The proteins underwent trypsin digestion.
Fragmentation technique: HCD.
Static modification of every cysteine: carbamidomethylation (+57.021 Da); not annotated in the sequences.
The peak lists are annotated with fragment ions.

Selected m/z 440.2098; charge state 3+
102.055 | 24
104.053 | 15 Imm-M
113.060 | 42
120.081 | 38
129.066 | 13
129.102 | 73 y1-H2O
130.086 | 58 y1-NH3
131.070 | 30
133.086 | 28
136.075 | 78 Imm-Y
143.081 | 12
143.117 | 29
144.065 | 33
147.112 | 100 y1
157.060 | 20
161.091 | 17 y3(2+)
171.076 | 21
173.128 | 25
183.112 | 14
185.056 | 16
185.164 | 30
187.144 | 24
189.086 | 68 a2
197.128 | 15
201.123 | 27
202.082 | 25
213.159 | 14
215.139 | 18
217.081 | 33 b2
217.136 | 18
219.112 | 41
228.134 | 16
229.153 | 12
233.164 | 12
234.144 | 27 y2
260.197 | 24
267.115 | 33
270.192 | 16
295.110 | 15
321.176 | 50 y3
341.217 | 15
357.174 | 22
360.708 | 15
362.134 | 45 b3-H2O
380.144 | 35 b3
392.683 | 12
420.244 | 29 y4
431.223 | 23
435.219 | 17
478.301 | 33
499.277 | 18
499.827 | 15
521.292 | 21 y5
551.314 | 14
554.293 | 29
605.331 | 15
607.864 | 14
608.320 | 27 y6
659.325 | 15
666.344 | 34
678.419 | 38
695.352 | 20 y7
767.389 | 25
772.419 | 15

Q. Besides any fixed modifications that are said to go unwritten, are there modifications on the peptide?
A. None.

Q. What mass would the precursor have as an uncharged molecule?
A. In daltons, 1317.608, from (m/z − 1.00728) × 3.

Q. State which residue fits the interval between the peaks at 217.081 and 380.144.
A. Taking the difference yields 163.063, in agreement with tyrosine (Y), residue mass 163.063.

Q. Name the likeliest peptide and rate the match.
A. {"DTYMLSSTVSSK": 0.99}

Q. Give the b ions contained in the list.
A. b2 and b3.

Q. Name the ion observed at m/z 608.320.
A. The m/z 608.320 peak is y6, meaning the last 6 residues (STVSSK), charge 1+.

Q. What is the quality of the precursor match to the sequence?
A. Error in ppm: -3.5 (calculated m/z 440.2114).

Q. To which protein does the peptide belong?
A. Phosphopentomutase (PGM2, Q96G03), residues 371 to 382.